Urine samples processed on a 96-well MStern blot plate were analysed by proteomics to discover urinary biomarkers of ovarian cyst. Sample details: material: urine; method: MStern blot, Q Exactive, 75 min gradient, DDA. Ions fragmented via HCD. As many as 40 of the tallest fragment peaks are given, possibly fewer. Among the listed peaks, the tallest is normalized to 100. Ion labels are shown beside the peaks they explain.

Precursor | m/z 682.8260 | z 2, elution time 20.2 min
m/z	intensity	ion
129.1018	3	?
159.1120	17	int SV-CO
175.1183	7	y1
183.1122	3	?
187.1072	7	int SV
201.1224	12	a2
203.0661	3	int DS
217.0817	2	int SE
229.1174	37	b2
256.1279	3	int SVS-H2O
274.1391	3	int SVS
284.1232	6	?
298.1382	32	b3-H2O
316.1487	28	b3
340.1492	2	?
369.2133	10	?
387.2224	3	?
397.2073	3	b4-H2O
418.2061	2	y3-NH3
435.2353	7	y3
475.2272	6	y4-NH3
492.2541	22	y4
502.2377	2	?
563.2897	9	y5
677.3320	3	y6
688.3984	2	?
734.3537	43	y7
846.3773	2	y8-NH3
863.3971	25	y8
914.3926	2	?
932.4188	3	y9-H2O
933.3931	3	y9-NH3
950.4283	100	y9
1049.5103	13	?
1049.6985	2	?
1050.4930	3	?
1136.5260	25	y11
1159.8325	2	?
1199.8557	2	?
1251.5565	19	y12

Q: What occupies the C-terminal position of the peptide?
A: That is arginine (R).

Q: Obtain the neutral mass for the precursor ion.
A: 1363.637 Da, obtained as 2 × (m/z − 1.00728).

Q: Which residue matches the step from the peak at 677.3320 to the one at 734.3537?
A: Spacing 57.0217 -> glycine (G), residue mass 57.0215.

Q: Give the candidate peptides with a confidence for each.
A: {"IDSVSEGNAGPYR": "99%"}

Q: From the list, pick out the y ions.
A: y1, y3, y4, y5, y6, y7, y8, y9, y11 and y12.